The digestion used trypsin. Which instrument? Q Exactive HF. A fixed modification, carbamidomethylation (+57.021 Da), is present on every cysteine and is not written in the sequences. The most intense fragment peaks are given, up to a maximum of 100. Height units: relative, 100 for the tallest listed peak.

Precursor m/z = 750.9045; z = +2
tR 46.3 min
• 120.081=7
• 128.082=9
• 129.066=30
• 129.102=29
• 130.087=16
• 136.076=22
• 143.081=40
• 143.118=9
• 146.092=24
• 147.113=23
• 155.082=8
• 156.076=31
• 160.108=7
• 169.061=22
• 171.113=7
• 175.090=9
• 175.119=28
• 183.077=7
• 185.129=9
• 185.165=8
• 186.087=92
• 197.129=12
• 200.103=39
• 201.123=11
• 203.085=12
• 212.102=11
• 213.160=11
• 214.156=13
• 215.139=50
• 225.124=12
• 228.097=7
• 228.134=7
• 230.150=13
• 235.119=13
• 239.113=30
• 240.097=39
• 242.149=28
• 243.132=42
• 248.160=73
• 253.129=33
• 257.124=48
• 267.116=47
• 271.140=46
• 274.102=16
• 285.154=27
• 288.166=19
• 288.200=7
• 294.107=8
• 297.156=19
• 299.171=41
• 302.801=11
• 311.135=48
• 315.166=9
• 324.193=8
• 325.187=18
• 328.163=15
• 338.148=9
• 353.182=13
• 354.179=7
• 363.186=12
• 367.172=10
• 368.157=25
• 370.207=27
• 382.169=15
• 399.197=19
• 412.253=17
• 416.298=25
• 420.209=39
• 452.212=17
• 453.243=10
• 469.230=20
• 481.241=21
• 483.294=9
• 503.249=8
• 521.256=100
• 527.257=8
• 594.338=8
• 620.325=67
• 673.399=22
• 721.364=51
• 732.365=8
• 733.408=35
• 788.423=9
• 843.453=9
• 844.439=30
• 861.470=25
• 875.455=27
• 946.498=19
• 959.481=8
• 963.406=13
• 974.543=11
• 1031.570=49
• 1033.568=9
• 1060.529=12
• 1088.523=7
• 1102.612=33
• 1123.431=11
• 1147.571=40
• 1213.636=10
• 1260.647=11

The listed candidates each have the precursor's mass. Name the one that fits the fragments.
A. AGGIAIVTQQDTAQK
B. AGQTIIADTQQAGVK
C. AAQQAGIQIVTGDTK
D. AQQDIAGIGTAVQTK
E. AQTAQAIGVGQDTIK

Pick C, AAQQAGIQIVTGDTK. The matched b and y ions number 6 for A, 3 for B, 15 for C, 4 for D and 2 for E.

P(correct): 99%
Ions assigned:
- 129.102: y1-H2O
- 130.087: y1-NH3
- 143.081: b2
- 147.113: y1
- 230.150: y2-H2O
- 242.149: int AGI
- 248.160: y2
- 253.129: b3-H2O
- 257.124: int QAG
- 271.140: b3
- 274.102: int TGD
- 299.171: int GIQ
- 328.163: int AQQ
- 363.186: y3
- 370.207: int QAGI
- 382.169: b4-NH3
- 399.197: b4
- 412.253: int GIQI
- 420.209: y4
- 503.249: y5-H2O
- 521.256: y5
- 527.257: b6
- 620.325: y6
- 733.408: y7
- 843.453: y8-H2O
- 844.439: y8-NH3
- 861.470: y8
- 974.543: y9
- 1031.570: y10
- 1102.612: y11
- 1213.636: y12-NH3
Likely co-fragmented peptide: ELISNASDAADKLR (2+, m/z 751.89): y1 175.119, b2 243.132, y3 416.298, y6 673.399, y7 788.423, y8 875.455, y9 946.498, y11 1147.571, y12 1260.647